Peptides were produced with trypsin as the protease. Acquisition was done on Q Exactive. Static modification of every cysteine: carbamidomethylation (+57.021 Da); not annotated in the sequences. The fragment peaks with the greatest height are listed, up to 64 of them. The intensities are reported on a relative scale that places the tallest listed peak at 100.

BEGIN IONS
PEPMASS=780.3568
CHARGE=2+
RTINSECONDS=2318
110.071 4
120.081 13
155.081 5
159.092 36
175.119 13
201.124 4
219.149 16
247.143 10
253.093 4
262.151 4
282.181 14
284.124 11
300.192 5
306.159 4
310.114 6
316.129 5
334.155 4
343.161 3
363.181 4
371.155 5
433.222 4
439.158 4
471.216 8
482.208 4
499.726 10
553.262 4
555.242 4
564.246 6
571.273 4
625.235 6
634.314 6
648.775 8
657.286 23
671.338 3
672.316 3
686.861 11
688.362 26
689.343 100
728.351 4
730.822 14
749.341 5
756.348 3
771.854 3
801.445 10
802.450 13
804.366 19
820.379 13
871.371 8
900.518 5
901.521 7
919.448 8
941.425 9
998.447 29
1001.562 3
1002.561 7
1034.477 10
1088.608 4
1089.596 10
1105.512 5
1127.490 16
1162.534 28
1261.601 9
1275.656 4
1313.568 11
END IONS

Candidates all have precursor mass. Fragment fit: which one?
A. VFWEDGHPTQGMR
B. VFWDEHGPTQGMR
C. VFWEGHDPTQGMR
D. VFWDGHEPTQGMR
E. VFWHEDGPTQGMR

(C)
Matched b and y ions by option: 14 for A, 12 for B, 18 for C, 12 for D and 12 for E.

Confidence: 99%
Fragment annotation:
m/z 110.07: immonium H
m/z 120.08: immonium F
m/z 159.09: immonium W
m/z 175.12: y1
m/z 219.15: a2
m/z 247.14: b2
m/z 253.09: int HD
m/z 306.16: y2
m/z 310.11: int GHD
m/z 316.13: int WE
m/z 334.16: int FW
m/z 363.18: y3
m/z 433.22: b3
m/z 439.16: int EGHD
m/z 471.22: y8(2+)
m/z 499.73: y9(2+)
m/z 555.24: y10-H2O(2+)
m/z 564.25: y10(2+)
m/z 648.78: y11-NH3(2+)
m/z 657.29: y11(2+)
m/z 672.32: y6-NH3
m/z 689.34: y6
m/z 728.35: a6
m/z 730.82: y12(2+)
m/z 756.35: b6
m/z 804.37: y7
m/z 871.37: b7
m/z 941.43: y8
m/z 998.45: y9
m/z 1127.49: y10
m/z 1313.57: y11
Probably co-isolated: VSPGESTVIPTVESR/2 at m/z 779.41, with y2 262.15, y6 688.36, y7 801.45, y8 900.52, y9 1001.56